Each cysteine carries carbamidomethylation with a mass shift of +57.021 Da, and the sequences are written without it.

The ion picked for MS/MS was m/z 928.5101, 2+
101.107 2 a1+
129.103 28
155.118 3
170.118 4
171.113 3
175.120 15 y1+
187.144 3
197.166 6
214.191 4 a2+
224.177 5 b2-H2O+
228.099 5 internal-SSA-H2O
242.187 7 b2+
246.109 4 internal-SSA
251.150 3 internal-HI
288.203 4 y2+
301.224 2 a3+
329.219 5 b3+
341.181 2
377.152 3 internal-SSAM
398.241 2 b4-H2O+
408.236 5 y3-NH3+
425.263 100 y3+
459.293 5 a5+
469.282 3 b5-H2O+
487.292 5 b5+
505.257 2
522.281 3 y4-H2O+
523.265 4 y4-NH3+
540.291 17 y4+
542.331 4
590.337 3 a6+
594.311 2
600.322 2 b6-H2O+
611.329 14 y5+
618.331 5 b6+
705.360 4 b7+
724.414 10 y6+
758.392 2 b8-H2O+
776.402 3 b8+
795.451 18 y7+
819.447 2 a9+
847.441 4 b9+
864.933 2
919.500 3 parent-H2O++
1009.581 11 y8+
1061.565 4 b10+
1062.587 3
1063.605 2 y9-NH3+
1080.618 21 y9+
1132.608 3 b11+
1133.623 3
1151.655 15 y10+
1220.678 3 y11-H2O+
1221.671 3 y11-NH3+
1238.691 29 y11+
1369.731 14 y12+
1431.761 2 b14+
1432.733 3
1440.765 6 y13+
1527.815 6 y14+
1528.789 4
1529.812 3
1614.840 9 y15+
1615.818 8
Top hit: KLSSAMSAAK(hib)AIADHIR
Estimated confidence: strong, 90%
Modified residues: hydroxyisobutyrylation on K10; Molecular formula: C79H138N24O25S; Monoisotopic mass: 1854.9986 Da; Precursor mass error: +3.8 ppm; Share of listed intensity explained: 83%; Bond coverage: 15 of 16; Source protein: Malate dehydrogenase, cytoplasmic (Mdh1, P14152); Residues: 239-255; Neutral mass: 1855.006 Da

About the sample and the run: The biological material was derived from Mus musculus. Digestion was done with trypsin. The instrument was Q Exactive Plus, and the fragmentation method was HCD.